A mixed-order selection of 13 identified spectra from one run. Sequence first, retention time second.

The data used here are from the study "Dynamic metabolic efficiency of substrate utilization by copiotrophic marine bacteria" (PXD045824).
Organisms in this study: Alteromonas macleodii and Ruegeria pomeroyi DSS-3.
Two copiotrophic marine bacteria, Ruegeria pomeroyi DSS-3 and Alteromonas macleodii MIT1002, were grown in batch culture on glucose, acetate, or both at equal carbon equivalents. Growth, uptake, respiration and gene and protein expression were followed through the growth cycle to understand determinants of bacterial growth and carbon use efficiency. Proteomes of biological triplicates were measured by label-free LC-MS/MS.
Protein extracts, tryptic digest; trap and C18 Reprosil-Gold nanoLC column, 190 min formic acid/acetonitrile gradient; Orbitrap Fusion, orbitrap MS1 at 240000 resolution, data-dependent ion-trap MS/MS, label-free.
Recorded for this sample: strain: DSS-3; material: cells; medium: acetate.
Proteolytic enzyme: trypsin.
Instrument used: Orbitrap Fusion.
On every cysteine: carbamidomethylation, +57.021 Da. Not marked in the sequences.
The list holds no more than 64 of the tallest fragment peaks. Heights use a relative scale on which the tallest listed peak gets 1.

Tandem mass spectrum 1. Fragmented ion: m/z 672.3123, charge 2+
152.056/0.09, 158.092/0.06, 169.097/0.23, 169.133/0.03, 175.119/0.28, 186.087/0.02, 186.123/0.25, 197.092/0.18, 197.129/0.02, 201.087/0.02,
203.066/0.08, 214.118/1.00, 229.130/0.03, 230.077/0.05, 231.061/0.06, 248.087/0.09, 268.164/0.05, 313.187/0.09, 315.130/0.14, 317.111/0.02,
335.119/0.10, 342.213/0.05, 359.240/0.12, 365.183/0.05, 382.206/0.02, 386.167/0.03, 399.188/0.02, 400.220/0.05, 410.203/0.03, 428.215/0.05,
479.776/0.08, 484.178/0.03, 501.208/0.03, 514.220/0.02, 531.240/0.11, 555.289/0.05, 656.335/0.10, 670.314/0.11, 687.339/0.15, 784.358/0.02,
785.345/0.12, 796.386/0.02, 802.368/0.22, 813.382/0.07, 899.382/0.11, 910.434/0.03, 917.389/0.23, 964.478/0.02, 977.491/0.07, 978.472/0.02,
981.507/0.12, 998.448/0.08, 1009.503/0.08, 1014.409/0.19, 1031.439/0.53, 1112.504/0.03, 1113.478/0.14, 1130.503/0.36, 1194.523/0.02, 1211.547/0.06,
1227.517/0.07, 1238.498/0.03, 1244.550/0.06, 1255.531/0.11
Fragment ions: y2 +DN at 248.087; y3 +S at 335.119; y5 +PV at 531.240; y6 +R at 687.339; y7 +D at 802.368; y8 +D at 917.389; y9 +N at 1031.439; y10 +V at 1130.503; y11 +N at 1244.550; b2 +VN at 214.118; b3 +V at 313.187; b7 at 813.382; b8 +P at 910.434; b9 +V at 1009.503; y2-H2O at 230.077; y2-NH3 at 231.061; y3-H2O at 317.111; y6-NH3 at 670.314; y7-H2O at 784.358; y7-NH3 at 785.345; y8-H2O at 899.382; y9-NH3 at 1014.409; y10-H2O at 1112.504; y10-NH3 at 1113.478; y11-NH3 at 1227.517; b2-NH3 at 197.092; b4-NH3 at 410.203; b11-NH3 at 1194.523; a2 at 186.123; a9 at 981.507; int(PV-CO) at 169.133; int(PV) at 197.129; int(SD) at 203.066; int(PVSD) at 399.188
Best match: VNVNDDRPVSDN, 0.99
RT (min): 41.6

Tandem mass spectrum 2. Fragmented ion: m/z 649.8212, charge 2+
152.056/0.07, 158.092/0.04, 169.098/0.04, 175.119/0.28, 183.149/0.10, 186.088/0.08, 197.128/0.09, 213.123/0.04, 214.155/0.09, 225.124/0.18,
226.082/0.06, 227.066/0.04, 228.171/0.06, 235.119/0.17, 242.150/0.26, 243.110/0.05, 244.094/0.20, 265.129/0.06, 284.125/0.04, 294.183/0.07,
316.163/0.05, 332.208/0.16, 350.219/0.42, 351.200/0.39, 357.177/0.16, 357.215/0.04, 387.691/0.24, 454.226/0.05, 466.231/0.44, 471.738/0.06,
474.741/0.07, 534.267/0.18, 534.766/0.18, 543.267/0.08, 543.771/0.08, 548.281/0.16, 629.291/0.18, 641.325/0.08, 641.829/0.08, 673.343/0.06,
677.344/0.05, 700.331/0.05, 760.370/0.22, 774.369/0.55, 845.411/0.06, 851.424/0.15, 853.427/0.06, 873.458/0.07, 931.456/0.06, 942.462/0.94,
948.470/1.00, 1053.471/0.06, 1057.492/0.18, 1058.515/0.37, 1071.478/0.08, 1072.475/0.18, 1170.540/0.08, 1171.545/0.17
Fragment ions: y1 +R at 175.119; y6 at 548.281; y8 +PE at 774.369; y8++ at 387.691; y9 +A at 845.411; y10 +P at 942.462; y10++ at 471.738; y11 +D at 1057.492; b2 +LQ at 242.150; b3 +D at 357.177; b4 +P at 454.226; y1-NH3 at 158.092; b2-NH3 at 225.124; a2 at 214.155; int(DPA) at 284.125
Best match: LQDPAPESSGAAR, 0.99
RT (min): 41.5

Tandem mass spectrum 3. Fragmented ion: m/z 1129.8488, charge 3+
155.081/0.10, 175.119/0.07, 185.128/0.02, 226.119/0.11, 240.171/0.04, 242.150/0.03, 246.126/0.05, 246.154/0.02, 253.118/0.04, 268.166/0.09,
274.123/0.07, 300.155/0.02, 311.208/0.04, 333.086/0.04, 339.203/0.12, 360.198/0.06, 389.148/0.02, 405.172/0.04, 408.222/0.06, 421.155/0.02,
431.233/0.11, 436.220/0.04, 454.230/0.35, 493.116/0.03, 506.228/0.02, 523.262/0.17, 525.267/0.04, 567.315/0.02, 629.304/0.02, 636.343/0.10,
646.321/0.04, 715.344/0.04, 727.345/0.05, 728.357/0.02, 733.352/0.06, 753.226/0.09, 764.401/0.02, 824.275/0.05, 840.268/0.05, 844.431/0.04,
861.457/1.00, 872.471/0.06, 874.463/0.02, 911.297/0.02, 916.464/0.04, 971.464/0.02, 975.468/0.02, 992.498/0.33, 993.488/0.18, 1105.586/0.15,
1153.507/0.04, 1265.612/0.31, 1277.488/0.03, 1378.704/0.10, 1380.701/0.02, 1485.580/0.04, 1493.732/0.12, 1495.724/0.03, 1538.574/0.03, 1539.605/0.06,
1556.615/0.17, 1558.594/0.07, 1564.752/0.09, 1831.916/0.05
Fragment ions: y1 +R at 175.119; y2 +A at 246.154; y3 +N at 360.198; y4 +Y at 523.262; y5 +I at 636.343; y6 +Q at 764.401; y7 +P at 861.457; y7++ at 431.233; y8 +M at 992.498; y9 +L at 1105.586; y10 +C at 1265.612; y11 +I at 1378.704; y12 +D at 1493.732; y13 +A at 1564.752; y16 +PGL at 1831.916; y16++ at 916.464; b2 +LA at 185.128; b3 +G at 242.150; b6 +FEQ at 646.321; b7 +S at 733.352; b10 +PYC at 1153.507; b13 +CGD at 1485.580; b14 +A at 1556.615; y7-NH3 at 844.431; b7-H2O at 715.344; int(PG) at 155.081; int(PQ) at 226.119; int(IC-CO) at 246.126; int(PGL) at 268.166; int(IC) at 274.123; int(LAD) at 300.155; int(CGD) at 333.086; int(PQI) at 339.203; int(DIC) at 389.148; int(PYC) at 421.155; int(PGLAD) at 454.230; int(CCGD) at 493.116; int(PGLADI) at 567.315
Best match: LAGFEQSPYCCGDAPGLADICLMPQIYNAR, 0.99
RT (min): 128.9

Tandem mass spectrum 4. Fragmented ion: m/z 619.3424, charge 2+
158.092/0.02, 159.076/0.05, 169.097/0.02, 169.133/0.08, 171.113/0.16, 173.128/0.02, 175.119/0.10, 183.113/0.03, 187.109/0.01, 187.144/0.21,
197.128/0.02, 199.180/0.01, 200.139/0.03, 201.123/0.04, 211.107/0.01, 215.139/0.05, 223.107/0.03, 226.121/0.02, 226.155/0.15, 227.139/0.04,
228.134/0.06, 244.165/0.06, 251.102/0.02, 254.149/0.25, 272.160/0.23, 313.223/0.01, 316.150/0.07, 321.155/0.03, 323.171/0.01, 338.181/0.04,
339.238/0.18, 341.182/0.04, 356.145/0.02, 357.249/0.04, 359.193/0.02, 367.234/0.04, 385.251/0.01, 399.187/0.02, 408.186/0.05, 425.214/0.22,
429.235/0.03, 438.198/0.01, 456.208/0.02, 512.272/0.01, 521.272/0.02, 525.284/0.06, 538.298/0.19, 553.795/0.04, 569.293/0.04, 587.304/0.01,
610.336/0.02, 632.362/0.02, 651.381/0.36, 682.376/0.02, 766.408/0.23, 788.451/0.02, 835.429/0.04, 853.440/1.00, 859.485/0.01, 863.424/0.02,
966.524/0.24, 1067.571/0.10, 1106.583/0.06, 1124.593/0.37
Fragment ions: y1 +R at 175.119; y2 +Y at 338.181; y3 +S at 425.214; y4 +I at 538.298; y5 +L at 651.381; y6 +D at 766.408; y7 +S at 853.440; y8 +I at 966.524; y9 +T at 1067.571; y10 +G at 1124.593; b2 +IG at 171.113; b3 +T at 272.160; b6 +ISD at 587.304; y1-NH3 at 158.092; y2-NH3 at 321.155; y3-NH3 at 408.186; y4-NH3 at 521.272; y7-H2O at 835.429; y9-H2O++ at 525.284; y10-H2O at 1106.583; y10-H2O++ at 553.795; b3-H2O at 254.149; b4-H2O at 367.234; b6-H2O at 569.293; b7-H2O at 682.376; a3 at 244.165; precursor-H2O++ at 610.336; int(GT) at 159.076; int(IS-CO) at 173.128; int(IS-H2O) at 183.113; int(TI-CO) at 187.144; int(TI-H2O) at 197.128; int(IS) at 201.123; int(TI) at 215.139; int(SY-CO) at 223.107; int(SY) at 251.102; int(ISD) at 316.150; int(GTIS) at 359.193; int(ISDL) at 429.235
Best match: IGTISDLISYR, 0.99
RT (min): 102.5

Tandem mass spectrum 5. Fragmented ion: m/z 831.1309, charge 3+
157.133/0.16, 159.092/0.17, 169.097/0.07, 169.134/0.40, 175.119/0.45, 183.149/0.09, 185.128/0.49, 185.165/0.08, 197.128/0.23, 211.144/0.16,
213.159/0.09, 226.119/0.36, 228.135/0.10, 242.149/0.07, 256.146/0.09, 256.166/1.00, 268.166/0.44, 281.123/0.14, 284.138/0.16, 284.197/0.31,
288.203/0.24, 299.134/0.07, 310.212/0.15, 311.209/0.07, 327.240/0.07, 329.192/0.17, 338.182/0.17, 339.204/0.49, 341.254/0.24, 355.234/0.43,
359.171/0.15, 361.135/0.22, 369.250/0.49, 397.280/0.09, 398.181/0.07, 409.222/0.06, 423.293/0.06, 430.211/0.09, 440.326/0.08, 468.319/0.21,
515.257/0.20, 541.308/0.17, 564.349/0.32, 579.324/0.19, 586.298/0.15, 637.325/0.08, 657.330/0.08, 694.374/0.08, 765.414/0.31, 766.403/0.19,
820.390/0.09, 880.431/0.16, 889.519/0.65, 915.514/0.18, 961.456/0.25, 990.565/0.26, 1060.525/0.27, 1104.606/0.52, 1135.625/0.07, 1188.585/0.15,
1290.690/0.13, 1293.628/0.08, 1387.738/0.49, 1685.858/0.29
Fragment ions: y1 +R at 175.119; y2 +Y at 338.182; y4 +LL at 564.349; y7 +PLD at 889.519; y8 +T at 990.565; y9 +N at 1104.606; y10 +W at 1290.690; y11 +P at 1387.738; y11++ at 694.374; y14 +PSN at 1685.858; b2 +LA at 185.128; b3 +A at 256.166; b4 +L at 369.250; b5 +V at 468.319; a2 at 157.133; a4 at 341.254; a5 at 440.326; int(AP) at 169.097; int(VP-CO) at 169.134; int(PL-CO) at 183.149; int(LV-CO) at 185.165; int(VP) at 197.128; int(PL) at 211.144; int(LV) at 213.159; int(VAA) at 242.149; int(PW-CO) at 256.146; int(PVA) at 268.166; int(PSN-H2O) at 281.123; int(PW) at 284.138; int(ALV) at 284.197; int(PSN) at 299.134; int(LVP) at 310.212; int(PVAA) at 339.204; int(AALV) at 355.234; int(NPW) at 398.181; imm(W) at 159.092
Best match: LAALVPVAAPSNPWNTPLDLLYR, 0.99
RT (min): 139.8

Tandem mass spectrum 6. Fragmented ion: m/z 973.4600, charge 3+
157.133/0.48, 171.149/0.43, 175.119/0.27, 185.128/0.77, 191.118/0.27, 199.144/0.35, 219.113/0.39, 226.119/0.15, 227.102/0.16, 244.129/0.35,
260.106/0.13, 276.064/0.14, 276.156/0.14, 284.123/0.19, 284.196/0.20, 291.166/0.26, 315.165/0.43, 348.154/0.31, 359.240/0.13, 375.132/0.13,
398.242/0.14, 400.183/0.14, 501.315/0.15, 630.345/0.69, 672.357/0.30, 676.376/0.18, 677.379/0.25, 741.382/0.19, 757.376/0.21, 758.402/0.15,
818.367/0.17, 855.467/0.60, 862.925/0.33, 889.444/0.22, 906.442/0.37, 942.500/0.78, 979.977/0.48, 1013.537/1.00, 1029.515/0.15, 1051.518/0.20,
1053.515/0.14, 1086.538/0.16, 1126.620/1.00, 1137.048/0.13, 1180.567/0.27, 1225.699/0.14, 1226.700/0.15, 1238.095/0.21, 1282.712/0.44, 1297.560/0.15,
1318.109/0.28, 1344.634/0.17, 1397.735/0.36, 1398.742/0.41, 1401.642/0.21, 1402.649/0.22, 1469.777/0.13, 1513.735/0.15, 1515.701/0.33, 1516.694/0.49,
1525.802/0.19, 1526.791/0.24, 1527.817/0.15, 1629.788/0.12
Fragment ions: y2 +EK at 276.156; y6 at 672.357; y14 at 1513.735; y14++ at 757.376; y16++ +PN at 862.925; y17++ +S at 906.442; y18++ +F at 979.977; y19++ +V at 1029.515; y20++ +N at 1086.538; y21++ +T at 1137.048; y22++ +S at 1180.567; y23++ +D at 1238.095; y24++ +C at 1318.109; b2 +AL at 185.128; b3 +V at 284.196; a2 at 157.133; int(GPE) at 284.123; int(TNV) at 315.165; int(VCD) at 375.132
Best match: ALVCDSTNVFSPNPGRSESEVGPEIEK, 0.90
RT (min): 87.5

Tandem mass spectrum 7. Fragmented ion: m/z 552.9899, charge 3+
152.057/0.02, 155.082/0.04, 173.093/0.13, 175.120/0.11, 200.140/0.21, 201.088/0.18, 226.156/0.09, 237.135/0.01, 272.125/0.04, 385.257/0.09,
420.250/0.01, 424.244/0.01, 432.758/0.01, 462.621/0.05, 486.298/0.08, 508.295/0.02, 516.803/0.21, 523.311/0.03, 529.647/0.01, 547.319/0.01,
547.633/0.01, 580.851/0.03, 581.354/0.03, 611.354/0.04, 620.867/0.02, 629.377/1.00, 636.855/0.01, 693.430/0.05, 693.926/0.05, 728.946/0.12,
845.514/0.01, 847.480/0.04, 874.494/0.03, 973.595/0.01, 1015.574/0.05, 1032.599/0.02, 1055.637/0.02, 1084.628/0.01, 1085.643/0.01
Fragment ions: y1 +R at 175.120; y3 +PL at 385.257; y5 +PE at 611.354; y7++ +PR at 432.758; y9 +PA at 1032.599; y9++ at 516.803; y10++ +K at 580.851; y11++ +P at 629.377; y12++ +K at 693.430; y12+++ at 462.621; y13++ +A at 728.946; y13+++ at 486.298; b2 +AE at 201.088; b3 +A at 272.125; b12++ at 636.855; y7-NH3 at 847.480; y7-NH3++ at 424.244; y9-NH3 at 1015.574; y9-NH3++ at 508.295; y11-NH3++ at 620.867; a2 at 173.093; precursor-NH3+++ at 547.319; int(AK) at 200.140; int(KP) at 226.156; y10++ isotope at 581.354; y12++ isotope at 693.926
Best match: AEAKPKPAPRPEPLR, 0.99
RT (min): 33.8

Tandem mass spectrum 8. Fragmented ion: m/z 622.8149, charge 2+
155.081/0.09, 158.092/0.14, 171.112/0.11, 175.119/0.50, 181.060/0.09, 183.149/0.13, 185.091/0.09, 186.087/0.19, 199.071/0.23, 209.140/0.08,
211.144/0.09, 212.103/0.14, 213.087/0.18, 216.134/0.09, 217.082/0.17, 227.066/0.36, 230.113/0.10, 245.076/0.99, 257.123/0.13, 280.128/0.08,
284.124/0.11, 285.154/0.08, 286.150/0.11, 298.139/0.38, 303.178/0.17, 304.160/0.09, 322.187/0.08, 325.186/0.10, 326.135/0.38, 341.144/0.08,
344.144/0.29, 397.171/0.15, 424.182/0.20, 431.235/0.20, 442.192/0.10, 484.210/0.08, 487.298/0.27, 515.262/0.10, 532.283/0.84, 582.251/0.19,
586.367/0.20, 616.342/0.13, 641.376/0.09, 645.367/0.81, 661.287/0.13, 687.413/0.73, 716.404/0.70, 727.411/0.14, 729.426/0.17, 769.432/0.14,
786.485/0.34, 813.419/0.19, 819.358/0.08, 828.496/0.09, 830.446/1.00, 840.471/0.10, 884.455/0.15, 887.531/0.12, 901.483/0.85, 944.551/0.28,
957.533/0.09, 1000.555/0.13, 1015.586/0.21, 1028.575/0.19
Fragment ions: y1 +R at 175.119; y2 +Q at 303.178; y3 +Q at 431.235; y4 +T at 532.283; y5 +L at 645.367; y6 +A at 716.404; y7 +N at 830.446; y8 +A at 901.483; y9 +V at 1000.555; b2 +ED at 245.076; b3 +V at 344.144; y1-NH3 at 158.092; y2-NH3 at 286.150; y7-NH3 at 813.419; y8-NH3 at 884.455; b2-H2O at 227.066; b3-H2O at 326.135; b4-H2O at 397.171; b6-H2O at 582.251; a2 at 217.082; int(VA) at 171.112; int(AN) at 186.087; int(TQ-H2O) at 212.103; int(TQ) at 230.113; int(QQ) at 257.123; int(VAN) at 285.154
Best match: EDVANALTQQR, 0.99
Looks chimeric with: ETAGTVTVAQIR, 2+, precursor 623.34. Ions: y4 at 487.298; y5 at 586.367; y6 at 687.413; y7 at 786.485; y8 at 887.531; y9 at 944.551; y10 at 1015.586
RT (min): 61.7

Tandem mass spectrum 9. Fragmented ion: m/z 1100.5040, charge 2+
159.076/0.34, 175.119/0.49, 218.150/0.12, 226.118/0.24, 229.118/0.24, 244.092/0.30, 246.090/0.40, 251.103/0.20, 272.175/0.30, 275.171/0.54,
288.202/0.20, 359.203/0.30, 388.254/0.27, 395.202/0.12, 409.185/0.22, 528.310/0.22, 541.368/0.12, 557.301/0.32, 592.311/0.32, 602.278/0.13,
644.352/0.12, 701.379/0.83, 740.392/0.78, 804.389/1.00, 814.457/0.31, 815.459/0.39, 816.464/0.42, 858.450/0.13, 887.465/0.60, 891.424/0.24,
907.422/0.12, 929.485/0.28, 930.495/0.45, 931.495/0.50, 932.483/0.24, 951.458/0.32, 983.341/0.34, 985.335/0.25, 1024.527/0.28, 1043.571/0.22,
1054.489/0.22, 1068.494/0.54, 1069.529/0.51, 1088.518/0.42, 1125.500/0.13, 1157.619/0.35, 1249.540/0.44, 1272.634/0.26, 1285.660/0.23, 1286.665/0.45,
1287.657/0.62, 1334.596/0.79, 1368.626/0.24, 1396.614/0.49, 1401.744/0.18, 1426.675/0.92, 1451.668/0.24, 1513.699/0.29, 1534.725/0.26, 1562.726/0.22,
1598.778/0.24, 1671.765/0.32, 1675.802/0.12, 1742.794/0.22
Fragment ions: y2 +AK at 218.150; y3 +G at 275.171; y4 +I at 388.254; y6 +GM(ox) at 592.311; y8 +PD at 804.389; y9 +F at 951.458; y10 +H at 1088.518; y13 +DTF at 1451.668; b2 +SA at 159.076; b7 at 602.278; b12 at 1249.540; b13 +F at 1396.614; y6-CH4SO at 528.310; y8-CH4SO at 740.392; y9-CH4SO at 887.465; y12-CH4SO at 1272.634; y14-CH4SO at 1534.725; a13 at 1368.626
Best match: SAIDSGAFDTFHFPDGM(ox)IGAK, 0.99
Looks chimeric with: WIGTAGTSPFGAYGYNPEGVR, 2+, precursor 1100.53. Ions: y1 at 175.119; y5 at 557.301; y8 at 891.424; y9 at 1054.489; y13 at 1426.675; y14 at 1513.699; y16 at 1671.765
RT (min): 107.7

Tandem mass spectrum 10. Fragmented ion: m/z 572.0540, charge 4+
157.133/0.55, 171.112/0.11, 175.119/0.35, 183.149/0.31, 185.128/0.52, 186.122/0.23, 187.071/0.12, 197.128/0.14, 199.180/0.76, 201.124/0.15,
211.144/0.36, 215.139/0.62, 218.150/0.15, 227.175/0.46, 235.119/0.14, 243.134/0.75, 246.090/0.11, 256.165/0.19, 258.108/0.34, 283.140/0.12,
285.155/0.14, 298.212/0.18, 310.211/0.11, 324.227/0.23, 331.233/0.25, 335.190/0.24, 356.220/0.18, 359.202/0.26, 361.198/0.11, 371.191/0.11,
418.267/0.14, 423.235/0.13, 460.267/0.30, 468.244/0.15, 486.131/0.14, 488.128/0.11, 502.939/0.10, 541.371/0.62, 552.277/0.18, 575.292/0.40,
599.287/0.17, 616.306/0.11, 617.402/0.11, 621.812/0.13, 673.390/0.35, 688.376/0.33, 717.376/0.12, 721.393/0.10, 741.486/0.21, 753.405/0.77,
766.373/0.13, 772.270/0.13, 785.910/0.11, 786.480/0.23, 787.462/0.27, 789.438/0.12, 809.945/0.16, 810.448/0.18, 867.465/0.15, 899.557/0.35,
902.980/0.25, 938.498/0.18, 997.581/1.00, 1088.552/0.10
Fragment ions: y1 +R at 175.119; y2 +W at 361.198; y3 +V at 460.267; y4 +D at 575.292; y5 +L at 688.376; y8 +PLV at 997.581; y13++ at 721.393; y14++ +E at 785.910; b5 at 616.306; b4-NH3 at 468.244; b5-NH3 at 599.287; int(PLV) at 310.211
Best match: QLKDMVEGSDGKPLVLDVWR, 0.99
RT (min): 107.8

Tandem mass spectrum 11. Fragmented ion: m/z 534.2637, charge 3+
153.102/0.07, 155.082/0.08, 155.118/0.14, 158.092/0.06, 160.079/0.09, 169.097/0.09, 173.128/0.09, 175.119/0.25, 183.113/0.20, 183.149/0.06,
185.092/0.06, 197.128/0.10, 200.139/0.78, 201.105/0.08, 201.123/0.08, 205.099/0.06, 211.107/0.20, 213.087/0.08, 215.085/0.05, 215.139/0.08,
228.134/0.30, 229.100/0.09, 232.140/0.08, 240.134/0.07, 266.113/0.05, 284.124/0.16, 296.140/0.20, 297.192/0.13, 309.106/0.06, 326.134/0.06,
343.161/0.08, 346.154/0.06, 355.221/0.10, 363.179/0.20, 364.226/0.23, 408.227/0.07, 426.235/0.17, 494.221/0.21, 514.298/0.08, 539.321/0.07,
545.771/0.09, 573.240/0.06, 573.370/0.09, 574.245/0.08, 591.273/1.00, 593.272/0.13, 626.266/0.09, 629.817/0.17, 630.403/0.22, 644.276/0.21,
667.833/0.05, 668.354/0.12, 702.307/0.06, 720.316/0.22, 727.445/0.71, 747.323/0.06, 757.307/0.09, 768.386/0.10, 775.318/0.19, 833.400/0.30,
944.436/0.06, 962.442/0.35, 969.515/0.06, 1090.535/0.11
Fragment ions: y1 +R at 175.119; y2 +G at 232.140; y3 +M at 363.179; y4 +M at 494.221; y5 +P at 591.273; y5++ at 296.140; y6 +E at 720.316; y7 +I at 833.400; y8 +E at 962.442; y9 +K at 1090.535; y9++ at 545.771; y11++ +PA at 629.817; b2 +NL at 228.134; b3 +D at 343.161; b7 at 768.386; y1-NH3 at 158.092; y3-NH3 at 346.154; y5-NH3 at 574.245; y6-H2O at 702.307; y8-H2O at 944.436; b2-NH3 at 211.107; b3-NH3 at 326.134; a2 at 200.139; int(PA) at 169.097; int(DP-CO) at 185.092; int(PM-CO) at 201.105; int(DP) at 213.087; int(PM) at 229.100; int(DPA) at 284.124; int(PAK) at 297.192; int(PAKE) at 426.235; int(PAKEI) at 539.321
Best match: NLDPAKEIEPMMGR, 0.99
RT (min): 86.2

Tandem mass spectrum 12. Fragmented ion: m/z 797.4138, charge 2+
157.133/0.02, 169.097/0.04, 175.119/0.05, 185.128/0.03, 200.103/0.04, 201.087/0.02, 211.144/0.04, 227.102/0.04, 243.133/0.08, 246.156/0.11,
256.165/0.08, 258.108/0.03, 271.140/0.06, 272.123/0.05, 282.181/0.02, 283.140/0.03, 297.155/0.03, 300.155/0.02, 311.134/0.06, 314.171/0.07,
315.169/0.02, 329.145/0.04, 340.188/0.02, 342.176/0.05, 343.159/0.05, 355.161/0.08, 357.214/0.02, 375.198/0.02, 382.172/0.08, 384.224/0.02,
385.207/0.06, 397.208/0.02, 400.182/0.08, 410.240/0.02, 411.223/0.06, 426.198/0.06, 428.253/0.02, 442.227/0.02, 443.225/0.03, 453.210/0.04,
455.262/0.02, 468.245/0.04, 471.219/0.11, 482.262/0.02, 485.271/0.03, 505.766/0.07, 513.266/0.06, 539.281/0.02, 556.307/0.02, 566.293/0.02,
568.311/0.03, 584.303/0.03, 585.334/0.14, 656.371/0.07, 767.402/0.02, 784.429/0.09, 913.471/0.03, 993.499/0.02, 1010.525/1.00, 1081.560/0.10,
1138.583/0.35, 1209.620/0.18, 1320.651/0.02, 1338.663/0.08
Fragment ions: y1 +R at 175.119; y2 +A at 246.156; y3 +E at 375.198; y5 +PL at 585.334; y6 +A at 656.371; y7 +Q at 784.429; y8 +E at 913.471; y9 +P at 1010.525; y9++ at 505.766; y10 +A at 1081.560; y11 +G at 1138.583; y12 +A at 1209.620; y13 +E at 1338.663; b3 +AAI at 256.165; b4 +E at 385.207; b6 +AG at 513.266; b7 +A at 584.303; y5-NH3 at 568.311; y7-NH3 at 767.402; y9-NH3 at 993.499; y13-H2O at 1320.651; b7-H2O at 566.293; a4 at 357.214; a6 at 485.271; a7 at 556.307; int(AI-CO) at 157.133; int(AP) at 169.097; int(AI) at 185.128; int(QA) at 200.103; int(EA) at 201.087; int(PL) at 211.144; int(PE) at 227.102; int(IE) at 243.133; int(EQ) at 258.108; int(APL) at 282.181; int(QAP) at 297.155; int(EQA-H2O) at 311.134; int(AIE) at 314.171; int(EQA) at 329.145; int(PLE) at 340.188; int(PEQ) at 355.161; int(QAPL) at 410.240; int(APLE) at 411.223; int(APEQ) at 426.198
Best match: AAIEAGAPEQAPLEAR, 0.99
RT (min): 65.5

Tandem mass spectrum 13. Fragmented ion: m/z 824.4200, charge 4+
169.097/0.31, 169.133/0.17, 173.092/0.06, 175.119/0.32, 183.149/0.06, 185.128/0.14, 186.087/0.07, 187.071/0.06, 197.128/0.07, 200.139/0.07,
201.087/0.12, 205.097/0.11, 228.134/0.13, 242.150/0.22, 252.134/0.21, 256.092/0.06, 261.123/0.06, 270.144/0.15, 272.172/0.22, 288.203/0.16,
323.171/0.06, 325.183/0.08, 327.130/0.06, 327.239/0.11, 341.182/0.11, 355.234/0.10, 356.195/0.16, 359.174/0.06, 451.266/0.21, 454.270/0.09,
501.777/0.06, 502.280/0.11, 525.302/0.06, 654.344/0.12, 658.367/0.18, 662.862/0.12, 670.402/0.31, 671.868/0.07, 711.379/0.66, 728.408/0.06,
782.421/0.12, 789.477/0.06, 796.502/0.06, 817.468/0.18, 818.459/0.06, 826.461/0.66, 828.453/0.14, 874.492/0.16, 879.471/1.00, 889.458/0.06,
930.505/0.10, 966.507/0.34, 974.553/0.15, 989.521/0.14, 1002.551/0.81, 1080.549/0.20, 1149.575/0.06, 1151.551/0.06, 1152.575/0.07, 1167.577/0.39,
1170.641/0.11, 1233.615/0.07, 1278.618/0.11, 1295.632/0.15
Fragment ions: y1 +R at 175.119; y2 +L at 288.203; y3 +Y at 451.266; y5 +PY at 711.379; y5++ at 356.195; y6 +A at 782.421; y7 +P at 879.471; y8 +S at 966.507; y9 +N at 1080.549; y10 +S at 1167.577; y11 +Q at 1295.632; b2 +GF at 205.097; b6 at 670.402; b7 +F at 817.468; b8 +G at 874.492; b9 +Q at 1002.551; b9++ at 501.777; b11 +PA at 1170.641; b13++ +TA at 671.868; b14++ +L at 728.408; b16++ +AE at 828.453; y10-H2O at 1149.575; y11-NH3 at 1278.618; b13-H2O++ at 662.862; a7 at 789.477; a9 at 974.553; int(PA) at 169.097; int(PV-CO) at 169.133; int(AT) at 173.092; int(AL) at 185.128; int(GQ) at 186.087; int(AD) at 187.071; int(PV) at 197.128; int(AE) at 201.087; int(PAT-H2O) at 252.134; int(PY) at 261.123; int(PAT) at 270.144; int(PATA) at 341.182; int(PATALA) at 525.302
Best match: GFRLPVFGQPATALAEADSAQSNSPAPYYLR, 0.99
RT (min): 124.0